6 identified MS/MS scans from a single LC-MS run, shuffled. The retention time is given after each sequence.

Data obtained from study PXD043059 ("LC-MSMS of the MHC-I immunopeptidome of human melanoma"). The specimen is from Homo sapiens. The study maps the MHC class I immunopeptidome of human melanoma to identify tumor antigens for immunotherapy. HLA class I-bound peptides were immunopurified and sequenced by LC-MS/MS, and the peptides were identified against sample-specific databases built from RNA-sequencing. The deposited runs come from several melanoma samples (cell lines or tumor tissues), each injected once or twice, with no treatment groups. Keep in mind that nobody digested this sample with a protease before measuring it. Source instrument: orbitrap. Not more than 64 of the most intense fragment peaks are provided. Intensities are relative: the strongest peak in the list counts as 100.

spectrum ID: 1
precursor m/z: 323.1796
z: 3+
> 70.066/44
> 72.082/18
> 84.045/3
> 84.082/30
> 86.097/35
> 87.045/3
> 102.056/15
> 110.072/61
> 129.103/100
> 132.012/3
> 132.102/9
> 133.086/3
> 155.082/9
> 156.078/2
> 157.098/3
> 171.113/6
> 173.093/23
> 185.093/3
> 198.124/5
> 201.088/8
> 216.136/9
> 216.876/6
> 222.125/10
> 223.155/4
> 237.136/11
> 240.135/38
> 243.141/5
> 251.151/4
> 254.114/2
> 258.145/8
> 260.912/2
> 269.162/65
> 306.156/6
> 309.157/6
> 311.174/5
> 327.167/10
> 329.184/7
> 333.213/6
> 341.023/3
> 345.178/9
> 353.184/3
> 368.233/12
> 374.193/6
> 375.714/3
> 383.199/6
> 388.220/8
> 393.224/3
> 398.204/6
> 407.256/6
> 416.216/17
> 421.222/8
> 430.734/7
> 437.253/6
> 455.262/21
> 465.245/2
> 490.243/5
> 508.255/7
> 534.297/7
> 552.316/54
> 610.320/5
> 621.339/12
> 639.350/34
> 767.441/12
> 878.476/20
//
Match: AEKSPSVHI (prob. 99%)
Peak labels:
m/z 70.07: P immonium
m/z 72.08: V immonium
m/z 84.05: E-H2O immonium
m/z 84.08: K-NH3 immonium
m/z 86.10: L/I immonium
m/z 102.06: E immonium
m/z 110.07: H immonium
m/z 132.10: y1
m/z 157.10: int SP-CO
m/z 173.09: a2
m/z 185.09: int SP
m/z 198.12: int KS-H2O
m/z 201.09: b2
m/z 216.14: int KS
m/z 237.14: int VH
m/z 240.14: int EK-H2O
m/z 251.15: y2-H2O
m/z 258.15: int EK
m/z 269.16: y2
m/z 311.17: b3-H2O
m/z 327.17: int EKS-H2O
m/z 329.18: b3
m/z 345.18: int EKS
m/z 368.23: y3
m/z 375.71: y7-NH3^2+
m/z 388.22: a4
m/z 398.20: b4-H2O
m/z 416.22: b4
m/z 421.22: int PSVH
m/z 437.25: y4-H2O
m/z 455.26: y4
m/z 552.32: y5
m/z 621.34: y6-H2O
m/z 639.35: y6
m/z 767.44: y7
m/z 878.48: y8-H2O
RT: 35.4 min

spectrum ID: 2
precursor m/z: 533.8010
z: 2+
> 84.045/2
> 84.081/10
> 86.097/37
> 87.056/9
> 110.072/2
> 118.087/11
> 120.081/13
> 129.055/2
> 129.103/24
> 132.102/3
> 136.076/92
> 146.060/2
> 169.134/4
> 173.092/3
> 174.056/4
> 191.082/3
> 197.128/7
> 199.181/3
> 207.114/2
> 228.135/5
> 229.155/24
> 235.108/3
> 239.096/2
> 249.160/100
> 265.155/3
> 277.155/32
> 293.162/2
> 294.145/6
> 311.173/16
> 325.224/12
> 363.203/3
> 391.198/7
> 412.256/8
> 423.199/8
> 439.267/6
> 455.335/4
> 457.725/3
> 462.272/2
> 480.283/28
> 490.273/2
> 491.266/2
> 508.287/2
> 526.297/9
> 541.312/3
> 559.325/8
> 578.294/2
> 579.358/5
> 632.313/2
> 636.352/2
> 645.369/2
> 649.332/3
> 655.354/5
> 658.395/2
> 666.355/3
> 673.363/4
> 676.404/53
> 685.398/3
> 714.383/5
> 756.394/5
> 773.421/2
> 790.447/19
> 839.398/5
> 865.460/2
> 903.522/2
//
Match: YLNPVKSFV (prob. 99%)
Peak labels:
m/z 84.08: K-NH3 immonium
m/z 86.10: L/I immonium
m/z 87.06: N immonium
m/z 118.09: y1
m/z 120.08: F immonium
m/z 136.08: Y immonium
m/z 169.13: int PV-CO
m/z 197.13: int PV
m/z 207.11: int SF-CO
m/z 228.14: int LN
m/z 235.11: int SF
m/z 249.16: a2
m/z 265.16: y2
m/z 277.16: b2
m/z 311.17: int NPV
m/z 325.22: int PVK
m/z 363.20: a3
m/z 391.20: b3
m/z 412.26: int PVKS
m/z 439.27: int NPVK
m/z 462.27: y4-H2O
m/z 480.28: y4
m/z 559.33: int PVKSF
m/z 658.40: y6-H2O
m/z 676.40: y6
m/z 773.42: y7-NH3
m/z 790.45: y7
RT: 73.3 min

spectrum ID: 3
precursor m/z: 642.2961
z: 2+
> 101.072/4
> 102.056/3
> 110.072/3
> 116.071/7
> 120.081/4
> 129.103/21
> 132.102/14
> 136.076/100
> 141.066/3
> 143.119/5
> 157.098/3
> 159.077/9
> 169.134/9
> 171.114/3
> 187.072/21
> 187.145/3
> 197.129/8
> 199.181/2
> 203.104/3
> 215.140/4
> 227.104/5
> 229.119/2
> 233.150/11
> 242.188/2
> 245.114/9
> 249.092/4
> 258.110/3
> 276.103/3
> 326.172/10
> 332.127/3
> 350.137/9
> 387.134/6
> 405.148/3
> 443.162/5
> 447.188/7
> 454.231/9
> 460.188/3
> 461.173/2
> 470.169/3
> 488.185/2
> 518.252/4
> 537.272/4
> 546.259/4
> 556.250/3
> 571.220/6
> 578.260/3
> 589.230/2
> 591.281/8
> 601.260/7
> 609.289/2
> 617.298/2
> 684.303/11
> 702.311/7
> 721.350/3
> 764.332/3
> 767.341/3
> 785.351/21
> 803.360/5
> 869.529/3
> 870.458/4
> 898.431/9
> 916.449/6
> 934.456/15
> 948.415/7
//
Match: GEYPVEQM(+15.99)TTI (prob. 99%)
Peak labels:
m/z 101.07: Q immonium
m/z 102.06: E immonium
m/z 132.10: y1
m/z 136.08: Y immonium
m/z 159.08: a2
m/z 169.13: int PV-CO
m/z 187.07: b2
m/z 197.13: int PV
m/z 203.10: int TT
m/z 215.14: y2-H2O
m/z 229.12: int VE
m/z 233.15: y2
m/z 249.09: int M(+15.99)T
m/z 258.11: int EQ
m/z 276.10: int QM(+15.99)
m/z 326.17: int PVE
m/z 332.13: b3-H2O
m/z 350.14: b3
m/z 387.13: int EQM(+15.99)-H2O
m/z 405.15: int EQM(+15.99)
m/z 447.19: b4
m/z 454.23: int PVEQ
m/z 546.26: b5
m/z 591.28: y5-H2O
m/z 609.29: y5
m/z 702.31: int PVEQM(+15.99)T
m/z 785.35: b7-H2O
m/z 803.36: b7
m/z 870.46: y8-CH4SO
m/z 916.45: y8-H2O
m/z 934.46: y8
RT: 59.7 min

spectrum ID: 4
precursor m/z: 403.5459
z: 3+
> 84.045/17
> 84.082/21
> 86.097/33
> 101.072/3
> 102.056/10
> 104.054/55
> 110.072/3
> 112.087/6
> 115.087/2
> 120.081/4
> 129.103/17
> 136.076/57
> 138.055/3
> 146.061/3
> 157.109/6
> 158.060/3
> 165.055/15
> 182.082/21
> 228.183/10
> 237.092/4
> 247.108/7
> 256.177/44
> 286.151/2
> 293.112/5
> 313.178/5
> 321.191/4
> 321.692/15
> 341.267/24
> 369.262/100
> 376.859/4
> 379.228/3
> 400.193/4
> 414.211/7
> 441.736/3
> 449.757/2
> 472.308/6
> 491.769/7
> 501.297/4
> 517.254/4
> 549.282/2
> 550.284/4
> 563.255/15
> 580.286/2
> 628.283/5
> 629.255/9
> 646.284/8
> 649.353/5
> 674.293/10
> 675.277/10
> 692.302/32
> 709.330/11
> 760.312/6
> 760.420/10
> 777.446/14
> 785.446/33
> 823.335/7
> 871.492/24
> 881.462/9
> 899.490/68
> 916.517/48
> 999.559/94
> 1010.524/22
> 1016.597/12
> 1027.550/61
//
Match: RVLMERNQY (prob. 99%)
Peak labels:
m/z 84.05: E-H2O immonium
m/z 86.10: L/I immonium
m/z 101.07: Q immonium
m/z 102.06: E immonium
m/z 104.05: M immonium
m/z 112.09: R-NH3 immonium
m/z 136.08: Y immonium
m/z 182.08: y1
m/z 228.18: a2
m/z 256.18: b2
m/z 286.15: int ER
m/z 293.11: y2-NH3
m/z 341.27: a3
m/z 369.26: b3
m/z 400.19: int ERN
m/z 441.74: b7-NH3^2+
m/z 563.26: y4-NH3
m/z 580.29: y4
m/z 692.30: y5-NH3
m/z 709.33: y5
m/z 785.45: b6
m/z 823.34: y6-NH3
m/z 871.49: a7
m/z 899.49: b7
m/z 999.56: a8
m/z 1010.52: b8-NH3
m/z 1027.55: b8
RT: 34.4 min

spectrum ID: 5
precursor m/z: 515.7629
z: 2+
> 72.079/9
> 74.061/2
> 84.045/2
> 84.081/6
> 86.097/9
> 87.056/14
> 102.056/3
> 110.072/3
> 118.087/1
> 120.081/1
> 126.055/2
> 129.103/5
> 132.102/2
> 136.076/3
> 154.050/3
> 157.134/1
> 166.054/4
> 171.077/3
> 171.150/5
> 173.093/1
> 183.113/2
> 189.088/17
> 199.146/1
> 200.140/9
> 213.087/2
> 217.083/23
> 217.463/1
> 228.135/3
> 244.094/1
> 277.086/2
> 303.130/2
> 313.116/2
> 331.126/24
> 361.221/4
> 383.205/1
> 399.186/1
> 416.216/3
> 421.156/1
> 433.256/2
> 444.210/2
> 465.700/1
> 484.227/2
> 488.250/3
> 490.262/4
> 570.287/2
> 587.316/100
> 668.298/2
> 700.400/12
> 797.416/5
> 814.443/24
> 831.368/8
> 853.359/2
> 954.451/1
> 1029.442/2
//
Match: SENLPERSV (prob. 99%)
Peak labels:
m/z 72.08: V immonium
m/z 84.05: E-H2O immonium
m/z 86.10: L/I immonium
m/z 87.06: N immonium
m/z 102.06: E immonium
m/z 118.09: y1
m/z 189.09: a2
m/z 200.14: int NL-CO
m/z 217.08: b2
m/z 228.14: int NL
m/z 244.09: int EN
m/z 303.13: a3
m/z 313.12: b3-H2O
m/z 331.13: b3
m/z 361.22: y3
m/z 383.21: int PER
m/z 416.22: a4
m/z 444.21: b4
m/z 490.26: y4
m/z 570.29: y5-NH3
m/z 587.32: y5
m/z 700.40: y6
m/z 797.42: y7-NH3
m/z 814.44: y7
RT: 37.5 min

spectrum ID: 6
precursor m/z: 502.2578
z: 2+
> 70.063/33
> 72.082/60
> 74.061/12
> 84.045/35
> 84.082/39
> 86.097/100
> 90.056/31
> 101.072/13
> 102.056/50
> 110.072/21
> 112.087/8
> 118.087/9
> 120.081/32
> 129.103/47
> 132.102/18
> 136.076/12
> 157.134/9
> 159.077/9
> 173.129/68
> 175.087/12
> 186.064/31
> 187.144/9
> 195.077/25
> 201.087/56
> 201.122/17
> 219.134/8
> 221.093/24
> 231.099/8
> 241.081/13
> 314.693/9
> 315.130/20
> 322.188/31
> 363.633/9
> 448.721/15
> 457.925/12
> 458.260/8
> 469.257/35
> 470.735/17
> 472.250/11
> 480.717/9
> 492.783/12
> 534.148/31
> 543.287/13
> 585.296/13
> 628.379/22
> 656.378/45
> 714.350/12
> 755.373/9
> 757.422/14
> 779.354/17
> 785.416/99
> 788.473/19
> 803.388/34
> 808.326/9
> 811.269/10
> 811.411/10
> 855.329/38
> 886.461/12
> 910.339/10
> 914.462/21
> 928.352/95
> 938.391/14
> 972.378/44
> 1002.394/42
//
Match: SLDRALEEA (prob. 99%)
Peak labels:
m/z 84.05: E-H2O immonium
m/z 86.10: L/I immonium
m/z 90.06: y1
m/z 102.06: E immonium
m/z 112.09: R-NH3 immonium
m/z 173.13: a2
m/z 201.09: y2-H2O
m/z 201.12: b2
m/z 448.72: b8-H2O^2+
m/z 472.25: b4
m/z 543.29: b5
m/z 628.38: a6
m/z 656.38: b6
m/z 757.42: a7
m/z 785.42: b7
m/z 803.39: y7
m/z 886.46: a8
m/z 914.46: b8
RT: 47.7 min